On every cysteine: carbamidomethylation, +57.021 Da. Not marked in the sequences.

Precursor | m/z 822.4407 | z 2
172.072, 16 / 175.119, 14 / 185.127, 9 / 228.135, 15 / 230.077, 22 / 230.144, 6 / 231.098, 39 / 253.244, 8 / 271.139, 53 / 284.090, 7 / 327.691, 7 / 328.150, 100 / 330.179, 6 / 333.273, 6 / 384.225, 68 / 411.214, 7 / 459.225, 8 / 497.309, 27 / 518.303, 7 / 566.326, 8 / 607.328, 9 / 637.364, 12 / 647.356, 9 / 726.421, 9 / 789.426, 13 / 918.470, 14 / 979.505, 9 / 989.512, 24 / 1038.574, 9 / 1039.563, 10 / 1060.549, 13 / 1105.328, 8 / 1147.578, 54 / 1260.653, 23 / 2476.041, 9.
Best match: (+43.01)-QVLLSAAEAAEMIVR [90%]
Formula: C70H122N20O23S
Error: -2.7 ppm
Backbone bonds with an ion: 10 of 14
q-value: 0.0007
Fragment ions:
- 384.225: b3
- 1147.578: y11
- 271.139: b2
- 497.309: b4
- 989.512: y9
- 1260.653: y12
- 172.072: b1
- 918.470: y8
- 175.119: y1
- 789.426: y7
- 1060.549: y10
- 637.364: b6-H2O
- 647.356: y5
- 726.421: b7
- 566.326: b5-H2O

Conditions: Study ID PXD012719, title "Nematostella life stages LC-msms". This one is from Nematostella vectensis. Proteins were proteolysed with trypsin. The mass spectrometer used for acquisition was Q Exactive. Multiply charged fragments may be listed at their singly charged m/z, since the data were charge-deconvoluted.